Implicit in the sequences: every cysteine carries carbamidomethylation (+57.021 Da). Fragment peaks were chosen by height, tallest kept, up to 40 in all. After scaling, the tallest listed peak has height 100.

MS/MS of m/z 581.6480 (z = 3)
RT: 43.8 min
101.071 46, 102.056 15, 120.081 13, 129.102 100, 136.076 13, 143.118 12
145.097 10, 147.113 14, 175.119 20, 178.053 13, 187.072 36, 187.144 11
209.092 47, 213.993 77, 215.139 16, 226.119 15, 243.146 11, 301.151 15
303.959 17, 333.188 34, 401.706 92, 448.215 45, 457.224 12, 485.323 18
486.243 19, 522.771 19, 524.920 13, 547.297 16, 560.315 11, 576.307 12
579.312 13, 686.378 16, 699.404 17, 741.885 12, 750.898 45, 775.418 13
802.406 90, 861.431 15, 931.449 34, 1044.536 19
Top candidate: NKETLIIEPEKN[Deamidated]ASR [0.99]
Monoisotopic mass: 1741.9210 Da
Share of listed intensity explained: 54%
Bonds covered: 10 of 14
Source protein: Protein phosphatase 1 regulatory subunit 12A (Ppp1r12a, Q9DBR7)
Protein's organism: Mus musculus
Order taken from the database: N1-K2, T4-L5, P9-E10, A13-S14
Marked peaks: 102.056 = immonium E, 175.119 = y1, 187.072 = int N[Deamidated]A, 187.144 = int TL-CO, 215.139 = int TL, 226.119 = b2-NH3, 243.146 = b2, 333.188 = y3, 401.706 = y7++, 448.215 = y4, 457.224 = y8-H2O++, 522.771 = y9++, 576.307 = y5, 579.312 = y10++, 686.378 = y12++, 699.404 = b6, 750.898 = y13++, 802.406 = y7, 931.449 = y8, 1044.536 = y9

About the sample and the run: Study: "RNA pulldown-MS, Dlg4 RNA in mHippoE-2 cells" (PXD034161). Sample species: Mus musculus. The enzyme used for digestion was trypsin. Source instrument: Q Exactive HF.